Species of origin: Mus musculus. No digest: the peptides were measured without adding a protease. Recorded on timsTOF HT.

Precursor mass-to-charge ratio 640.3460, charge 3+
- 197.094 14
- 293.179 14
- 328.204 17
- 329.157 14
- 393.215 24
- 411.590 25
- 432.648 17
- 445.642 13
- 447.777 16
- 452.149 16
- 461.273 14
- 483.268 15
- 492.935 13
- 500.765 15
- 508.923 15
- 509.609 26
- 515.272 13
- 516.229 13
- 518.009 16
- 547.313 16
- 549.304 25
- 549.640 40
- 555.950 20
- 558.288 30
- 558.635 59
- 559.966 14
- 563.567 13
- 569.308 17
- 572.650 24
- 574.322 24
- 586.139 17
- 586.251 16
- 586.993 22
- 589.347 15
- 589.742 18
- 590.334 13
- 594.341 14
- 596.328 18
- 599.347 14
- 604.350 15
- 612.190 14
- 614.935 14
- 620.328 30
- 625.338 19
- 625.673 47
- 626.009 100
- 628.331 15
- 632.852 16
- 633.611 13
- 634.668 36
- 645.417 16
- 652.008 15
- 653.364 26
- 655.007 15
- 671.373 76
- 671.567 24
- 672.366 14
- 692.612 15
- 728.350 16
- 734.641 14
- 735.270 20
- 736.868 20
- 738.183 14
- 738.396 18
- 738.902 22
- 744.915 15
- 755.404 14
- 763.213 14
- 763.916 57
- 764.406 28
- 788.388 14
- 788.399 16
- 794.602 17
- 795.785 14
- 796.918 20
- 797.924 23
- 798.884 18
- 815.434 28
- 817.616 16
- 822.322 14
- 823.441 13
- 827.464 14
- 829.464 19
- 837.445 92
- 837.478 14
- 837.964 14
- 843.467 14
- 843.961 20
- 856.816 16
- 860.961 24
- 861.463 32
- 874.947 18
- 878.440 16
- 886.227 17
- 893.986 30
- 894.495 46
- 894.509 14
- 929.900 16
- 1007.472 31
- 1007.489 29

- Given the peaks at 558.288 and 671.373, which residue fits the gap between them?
  The spacing comes out at 113.085. That corresponds to leucine or isoleucine (L/I), residue mass 113.084.

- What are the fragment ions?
  393.22: y3 +FLN
878.44: y7
1007.47: y8 +E
796.92: y14^2
860.96: y15^2 +K
558.29: b6
671.37: b7 +L
763.92: b14^2
837.45: b15^2 +F
893.99: b16^2 +L
672.37: y11-18^2
788.40: y14-17^2
653.36: b7-18
447.78: b9-18^2
755.40: b14-17^2
634.67: prec-17^3
861.46: y15^2 iso1
894.50: b16^2 iso1

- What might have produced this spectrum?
  - TPKGSSLKIEERAEFLN, probability 0.99

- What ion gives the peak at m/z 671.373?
  m/z 671.373 represents b7, namely the first 7 residues (TPKGSSL), charge 1+.

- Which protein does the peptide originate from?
  Caldesmon 1 (Cald1, E9QA15), residues 614 to 630.

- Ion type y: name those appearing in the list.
  y3, y7, y8, y14 and y15.